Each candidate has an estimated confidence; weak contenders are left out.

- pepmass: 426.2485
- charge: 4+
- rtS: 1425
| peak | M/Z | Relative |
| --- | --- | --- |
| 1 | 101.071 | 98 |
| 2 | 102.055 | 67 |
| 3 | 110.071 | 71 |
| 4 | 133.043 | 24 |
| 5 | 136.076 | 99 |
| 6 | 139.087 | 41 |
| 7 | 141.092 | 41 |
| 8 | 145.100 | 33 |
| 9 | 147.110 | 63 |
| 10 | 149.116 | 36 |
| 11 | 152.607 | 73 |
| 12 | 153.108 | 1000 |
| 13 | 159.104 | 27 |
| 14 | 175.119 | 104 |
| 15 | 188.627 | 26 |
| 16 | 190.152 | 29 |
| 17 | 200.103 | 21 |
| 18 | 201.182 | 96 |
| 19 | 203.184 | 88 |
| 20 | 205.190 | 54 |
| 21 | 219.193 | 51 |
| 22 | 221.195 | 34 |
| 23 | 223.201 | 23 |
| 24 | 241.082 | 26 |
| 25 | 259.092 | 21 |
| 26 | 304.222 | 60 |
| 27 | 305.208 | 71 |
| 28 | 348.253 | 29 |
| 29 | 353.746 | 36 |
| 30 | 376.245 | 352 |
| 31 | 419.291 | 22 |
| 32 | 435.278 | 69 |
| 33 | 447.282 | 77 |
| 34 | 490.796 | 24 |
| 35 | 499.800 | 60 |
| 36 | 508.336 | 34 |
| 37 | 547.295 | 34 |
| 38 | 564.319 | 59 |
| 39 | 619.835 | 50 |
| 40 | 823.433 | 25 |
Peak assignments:
| m/z | ion |
|---|---|
| 175.119 | y1 +R |
| 353.746 | y3^2 +VK[iTRAQ8plex] |
| 435.278 | y4^2 +Y |
| 499.800 | y5^2 +E |
| 564.319 | y6^2 +E |
| 376.245 | b1 +[iTRAQ8plex]-A |
| 447.282 | b2 +A |
| 490.796 | y5-H2O^2 |
| 619.835 | y7-NH3^2 |
| 348.253 | a1 |
| 419.291 | a2 |
| 101.071 | Imm-Q |
| 102.055 | Imm-E |
| 136.076 | Imm-Y |
Proposed peptide: [iTRAQ8plex]-AAQEEYVK[iTRAQ8plex]R (prob. 99%)
Modifications: an iTRAQ 8-plex tag on the N-terminus and an iTRAQ 8-plex tag on K8 | Elemental formula: C61[13C]14H124N20[15N]2O22 | Intensity explained: 35% | Cleavages seen: 7 of 8 | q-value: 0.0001 | From protein: Fructose-bisphosphate aldolase (ALDOA, A0A8C2S6R2) | Measured neutral mass: 1700.965 Da | Order not fixed by the main ion series: V7-K8

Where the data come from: Organism: Capra hircus. Experimental condition: strain: Anhui white goat; material: ovary; itraq mix: prepubertal and pubertal ovaries. Cleavage enzyme: trypsin. MS/MS acquired on Q Exactive HF.